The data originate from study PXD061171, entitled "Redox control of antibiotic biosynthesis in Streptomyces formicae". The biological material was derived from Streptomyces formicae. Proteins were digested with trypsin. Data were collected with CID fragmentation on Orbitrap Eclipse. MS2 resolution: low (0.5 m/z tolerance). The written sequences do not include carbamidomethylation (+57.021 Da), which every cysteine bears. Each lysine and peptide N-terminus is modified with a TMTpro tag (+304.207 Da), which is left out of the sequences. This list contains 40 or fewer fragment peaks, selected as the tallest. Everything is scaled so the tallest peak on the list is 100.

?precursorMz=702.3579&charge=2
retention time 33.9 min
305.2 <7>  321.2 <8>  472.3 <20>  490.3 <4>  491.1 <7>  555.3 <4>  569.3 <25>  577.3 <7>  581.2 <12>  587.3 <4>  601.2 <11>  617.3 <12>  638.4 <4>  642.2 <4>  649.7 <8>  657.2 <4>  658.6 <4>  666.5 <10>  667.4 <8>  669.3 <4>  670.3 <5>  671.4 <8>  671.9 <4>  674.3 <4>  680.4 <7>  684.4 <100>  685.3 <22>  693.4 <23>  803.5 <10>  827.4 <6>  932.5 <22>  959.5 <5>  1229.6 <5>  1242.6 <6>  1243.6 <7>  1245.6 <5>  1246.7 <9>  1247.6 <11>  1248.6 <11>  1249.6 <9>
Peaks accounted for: {"472.3": "y4", "601.2": "y5", "827.4": "y7", "577.3": "b4", "674.3": "b5", "803.5": "b6", "932.5": "b7", "1229.6": "b10", "693.4": "precursor-18(2+)"}
Top hit: GSGAPEEPAER - 0.99
Mods: only the fixed ones; Formula: C52[13C]7H95N15[15N]2O22; Monoisotopic mass: 1402.7013 Da; Precursor mass error: -0.0 ppm; Explained intensity: 24%; Backbone bonds with an ion: 5 of 10; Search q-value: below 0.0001